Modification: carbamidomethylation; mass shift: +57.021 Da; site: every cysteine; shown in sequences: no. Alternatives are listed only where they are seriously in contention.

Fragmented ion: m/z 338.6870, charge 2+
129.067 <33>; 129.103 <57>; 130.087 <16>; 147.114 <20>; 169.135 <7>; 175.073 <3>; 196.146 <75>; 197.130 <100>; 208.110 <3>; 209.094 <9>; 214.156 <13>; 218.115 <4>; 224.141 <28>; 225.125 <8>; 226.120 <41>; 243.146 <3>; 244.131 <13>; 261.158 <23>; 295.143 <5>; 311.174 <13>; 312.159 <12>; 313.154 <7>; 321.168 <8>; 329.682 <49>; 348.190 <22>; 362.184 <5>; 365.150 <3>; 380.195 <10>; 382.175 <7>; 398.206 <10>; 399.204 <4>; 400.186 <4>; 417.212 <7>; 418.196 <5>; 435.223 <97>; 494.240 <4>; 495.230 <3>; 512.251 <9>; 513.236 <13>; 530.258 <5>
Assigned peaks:
* 129.103 = y1-H2O
* 130.087 = y1-NH3
* 147.114 = y1
* 175.073 = internal SS
* 214.156 = a2
* 218.115 = y4(2+)
* 224.141 = b2-H2O
* 225.125 = b2-NH3
* 243.146 = y2-H2O
* 244.131 = y2-NH3
* 261.158 = y2
* 311.174 = b3-H2O
* 312.159 = b3-NH3
* 329.682 = prec-H2O(2+)
* 348.190 = y3
* 398.206 = b4-H2O
* 417.212 = y4-H2O
* 418.196 = y4-NH3
* 435.223 = y4
* 512.251 = b5-H2O
* 513.236 = b5-NH3
* 530.258 = b5
Peptide call: QISSNK
ID confidence: high
Mods: none | Molecular formula: C27H49N9O11 | Theoretical neutral mass: 675.3552 Da | Share of listed intensity explained: 57% | Protein: S-formylglutathione hydrolase (ESD, P10768) | Taxon: Homo sapiens

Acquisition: Sample source (organism): Homo sapiens. The sample was digested using trypsin. Fragment ions were generated by HCD.